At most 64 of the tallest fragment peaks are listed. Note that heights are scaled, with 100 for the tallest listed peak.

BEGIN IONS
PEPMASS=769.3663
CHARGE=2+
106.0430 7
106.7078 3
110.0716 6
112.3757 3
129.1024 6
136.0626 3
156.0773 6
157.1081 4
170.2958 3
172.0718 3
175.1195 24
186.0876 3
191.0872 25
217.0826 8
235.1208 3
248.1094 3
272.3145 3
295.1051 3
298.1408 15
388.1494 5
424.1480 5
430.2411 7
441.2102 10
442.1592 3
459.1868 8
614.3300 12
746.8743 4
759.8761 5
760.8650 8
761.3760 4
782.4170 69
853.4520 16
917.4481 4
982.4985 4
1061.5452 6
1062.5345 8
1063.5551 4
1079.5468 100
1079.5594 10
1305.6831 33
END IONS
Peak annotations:
y1	175.1195
y4	430.2411
y6	614.3300
y8	782.4170
y9	853.4520
y10	982.4985
y11	1079.5468
b2	217.0826
b4	388.1494
b5	459.1868
y1-H2O	157.1081
y11-H2O	1061.5452
y11-NH3	1062.5345
b5-NH3	442.1592
prec-NH3^2	760.8650
int(GN)	172.0718
int(NA)	186.0876
int(APE)	298.1408
Matches:
#1 SEGNAPEAPAPSPGTR: confident
Error: +0.8 ppm; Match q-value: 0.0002; Species: Streptomyces rimosus

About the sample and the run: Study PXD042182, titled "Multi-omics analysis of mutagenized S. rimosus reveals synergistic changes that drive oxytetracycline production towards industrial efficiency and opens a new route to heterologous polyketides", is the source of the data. The analysed material came from Streptomyces rimosus subsp. rimosus. Multi-omics comparison of wild-type Streptomyces rimosus with a classical-mutagenesis oxytetracycline hyperproducer, and a derivative in which the oxytetracycline cluster was deleted, grown in mannitol minimal medium. Label-free proteomes were taken during the oxytetracycline production phase (24 h) in biological triplicates. The runs here are MaxQuant peak-list partitions that each contain spectra from all samples. Sample details: material: cells. Protease for the digest: trypsin. Acquired on Q Exactive HF. The peak lists were processed by MaxQuant, which moves fragments of known charge to their 1+ m/z.